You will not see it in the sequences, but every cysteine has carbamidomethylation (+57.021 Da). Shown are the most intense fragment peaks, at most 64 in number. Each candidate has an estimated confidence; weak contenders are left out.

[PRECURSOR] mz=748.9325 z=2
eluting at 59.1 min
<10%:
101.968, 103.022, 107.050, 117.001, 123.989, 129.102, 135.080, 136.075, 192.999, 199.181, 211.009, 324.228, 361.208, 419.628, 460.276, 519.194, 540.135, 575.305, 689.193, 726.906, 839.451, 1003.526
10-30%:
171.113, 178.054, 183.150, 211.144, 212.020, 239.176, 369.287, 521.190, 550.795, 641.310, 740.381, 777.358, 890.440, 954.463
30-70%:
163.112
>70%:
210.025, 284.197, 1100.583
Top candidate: IGLIPLISDDVVDK (99%)
Calculated monoisotopic mass: 1495.8498 Da; Precursor error: +0.5 ppm; Bond coverage: 9 of 13; Observed mass: 1495.850 Da; Order not fixed by the main ion series: I1-G2, S8-D9, V12-K14
Peak identities: 1100.583 is y10, 284.197 is b3, 777.358 is y7, 171.113 is b2, 211.144 is internal IP, 890.440 is y8, 183.150 is internal IP-CO, 550.795 is y10++, 641.310 is internal PLISDD, 575.305 is y5, 1003.526 is y9, 324.228 is internal LIP, 460.276 is y4, 361.208 is y3, 129.102 is y1-H2O

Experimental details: The proteins were cleaved with trypsin. Instrument: Q Exactive (fragmentation by HCD).